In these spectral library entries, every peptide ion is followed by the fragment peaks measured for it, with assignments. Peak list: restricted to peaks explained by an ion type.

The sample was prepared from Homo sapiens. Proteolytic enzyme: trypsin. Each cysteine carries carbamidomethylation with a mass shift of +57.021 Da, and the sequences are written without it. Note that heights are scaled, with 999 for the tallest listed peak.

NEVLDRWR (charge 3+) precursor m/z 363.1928
159.09 75 W immonium
175.12 392 y1
216.10 33 a2
361.20 41 y2
517.30 304 y3
615.30 161 y4-NH3
632.33 275 y4
745.41 999 y5
844.47 624 y6
973.52 217 y7
Estimated confidence: 0.99